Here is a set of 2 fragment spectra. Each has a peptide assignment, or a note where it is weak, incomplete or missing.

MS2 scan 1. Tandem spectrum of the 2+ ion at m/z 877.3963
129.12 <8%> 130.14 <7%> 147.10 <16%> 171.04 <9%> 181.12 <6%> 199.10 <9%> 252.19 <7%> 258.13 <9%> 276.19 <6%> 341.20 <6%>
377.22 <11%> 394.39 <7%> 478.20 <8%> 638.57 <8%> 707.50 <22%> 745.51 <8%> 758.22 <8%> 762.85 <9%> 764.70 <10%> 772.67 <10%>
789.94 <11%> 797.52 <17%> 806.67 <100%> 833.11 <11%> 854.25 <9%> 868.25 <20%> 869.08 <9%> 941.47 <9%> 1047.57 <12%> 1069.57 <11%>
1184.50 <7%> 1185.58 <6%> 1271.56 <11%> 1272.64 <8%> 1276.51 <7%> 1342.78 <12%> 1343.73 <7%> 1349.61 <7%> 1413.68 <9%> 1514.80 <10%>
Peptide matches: no reliable match

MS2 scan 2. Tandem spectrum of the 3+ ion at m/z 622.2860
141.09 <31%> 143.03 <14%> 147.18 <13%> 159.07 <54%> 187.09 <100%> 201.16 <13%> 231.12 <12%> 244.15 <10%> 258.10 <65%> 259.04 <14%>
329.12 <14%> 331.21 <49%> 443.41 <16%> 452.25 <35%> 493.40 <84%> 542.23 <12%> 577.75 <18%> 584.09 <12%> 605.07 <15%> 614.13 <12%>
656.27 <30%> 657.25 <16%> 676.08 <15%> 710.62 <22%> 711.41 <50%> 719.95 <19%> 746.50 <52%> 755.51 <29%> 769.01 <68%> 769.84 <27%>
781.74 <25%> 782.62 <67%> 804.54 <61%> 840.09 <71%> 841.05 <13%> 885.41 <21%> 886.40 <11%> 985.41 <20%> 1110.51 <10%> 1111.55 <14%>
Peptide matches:
  GEAAAERPGEAAVASS[Phospho]PSK	highly likely
  GEAAAERPGEAAVAS[Phospho]SPSK	less likely
The doubt is over which residue is modified.
Peak annotations (top candidate): 187.09: b2; 493.40: y11-H3PO4^2; 840.09: y17^2; 769.01: y15^2; 258.10: b3; 804.54: y16^2; 159.07: a2; 331.21: y3; 656.27: y6; 755.51: y16-H3PO4^2 or y7; 985.41: y11-H3PO4; 719.95: y15-H3PO4^2; 657.25: y6 M+1; 329.12: b4; 147.18: y1; 542.23: y11^2; 1110.51: b12; 244.15: y5-H3PO4^2

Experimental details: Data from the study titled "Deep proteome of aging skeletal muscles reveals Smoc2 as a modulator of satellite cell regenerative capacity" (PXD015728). Sampled organism(s): Homo sapiens. The peptides come from proteins digested with trypsin. Tandem mass spectra were obtained on Orbitrap Fusion Lumos. Fragment tolerance: 0.5 m/z.